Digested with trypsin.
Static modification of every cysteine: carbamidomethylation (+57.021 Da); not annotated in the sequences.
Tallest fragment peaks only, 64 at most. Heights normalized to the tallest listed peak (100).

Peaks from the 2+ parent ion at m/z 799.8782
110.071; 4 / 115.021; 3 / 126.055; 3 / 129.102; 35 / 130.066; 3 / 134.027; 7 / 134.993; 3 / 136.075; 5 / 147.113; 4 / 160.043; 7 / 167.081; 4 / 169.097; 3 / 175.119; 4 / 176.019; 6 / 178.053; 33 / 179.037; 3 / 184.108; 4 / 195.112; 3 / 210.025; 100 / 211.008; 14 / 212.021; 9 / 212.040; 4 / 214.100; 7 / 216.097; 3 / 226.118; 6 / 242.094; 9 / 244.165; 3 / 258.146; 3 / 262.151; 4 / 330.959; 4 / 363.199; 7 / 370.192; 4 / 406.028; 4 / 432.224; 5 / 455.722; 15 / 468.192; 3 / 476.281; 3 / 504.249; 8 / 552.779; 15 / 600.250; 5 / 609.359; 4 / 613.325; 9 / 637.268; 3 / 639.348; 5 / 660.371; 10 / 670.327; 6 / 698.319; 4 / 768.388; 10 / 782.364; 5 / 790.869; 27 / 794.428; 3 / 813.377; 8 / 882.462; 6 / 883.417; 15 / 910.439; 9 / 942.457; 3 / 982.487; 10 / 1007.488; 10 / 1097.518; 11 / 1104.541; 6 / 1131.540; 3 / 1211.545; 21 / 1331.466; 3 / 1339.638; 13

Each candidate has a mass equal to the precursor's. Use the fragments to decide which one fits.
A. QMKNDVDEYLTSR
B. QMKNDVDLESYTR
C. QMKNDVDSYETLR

Option: A; peptide: QMKNDVDEYLTSR.

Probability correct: 99%
Ion assignments: y1 +R (175.119) | y2 +S (262.151) | y3 +T (363.199) | y4 +L (476.281) | y5 +Y (639.348) | y6 +E (768.388) | y7 +D (883.417) | y8 +V (982.487) | y9 +D (1097.518) | y10 +N (1211.545) | y11 +K (1339.638) | y11^2+ (670.327) | b2-18 (242.094) | b3-18 (370.192) | b5-17 (600.250) | b6-18 (698.319) | p-18^2+ (790.869) | imm Y (136.075)